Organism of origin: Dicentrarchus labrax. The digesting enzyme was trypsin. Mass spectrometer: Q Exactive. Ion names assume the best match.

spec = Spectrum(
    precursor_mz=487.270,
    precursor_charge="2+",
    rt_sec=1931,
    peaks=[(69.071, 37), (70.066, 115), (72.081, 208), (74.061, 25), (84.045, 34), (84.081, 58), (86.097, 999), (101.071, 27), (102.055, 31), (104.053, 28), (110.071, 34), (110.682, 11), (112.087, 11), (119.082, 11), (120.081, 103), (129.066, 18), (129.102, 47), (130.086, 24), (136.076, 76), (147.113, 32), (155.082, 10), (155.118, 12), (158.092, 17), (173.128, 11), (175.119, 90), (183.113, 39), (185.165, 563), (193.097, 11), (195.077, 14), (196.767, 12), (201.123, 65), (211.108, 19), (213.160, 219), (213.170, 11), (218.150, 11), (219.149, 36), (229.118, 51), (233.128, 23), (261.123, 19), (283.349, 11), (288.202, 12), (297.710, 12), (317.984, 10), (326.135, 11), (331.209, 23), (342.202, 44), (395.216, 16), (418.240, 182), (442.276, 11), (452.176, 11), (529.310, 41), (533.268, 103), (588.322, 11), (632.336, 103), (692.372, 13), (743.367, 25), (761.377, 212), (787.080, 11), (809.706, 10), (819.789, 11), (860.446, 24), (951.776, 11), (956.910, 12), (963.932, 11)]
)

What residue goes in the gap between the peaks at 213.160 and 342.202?
Spacing 129.042 -> glutamate (E), residue mass 129.043.

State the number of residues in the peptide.
Length: 9 residues.

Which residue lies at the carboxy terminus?
Arginine, i.e. R.

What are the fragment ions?
72.081 → imm V
84.045 → imm E-18
86.097 → imm L/I
102.055 → imm E
112.087 → imm R-17
158.092 → y1-17
175.119 → y1
185.165 → a2
201.123 → internal VE-28
211.108 → internal VE-18
213.160 → b2
229.118 → internal VE
331.209 → y3
342.202 → b3
418.240 → y4
533.268 → y5
632.336 → y6
743.367 → y7-18
761.377 → y7
860.446 → y8

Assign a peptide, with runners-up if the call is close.
- IVEVDSGVR 99%

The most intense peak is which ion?
m/z 86.097 is assigned as imm L/I, that is, the immonium ion of leucine or isoleucine.

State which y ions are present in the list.
y1, y3, y4, y5, y6, y7 and y8.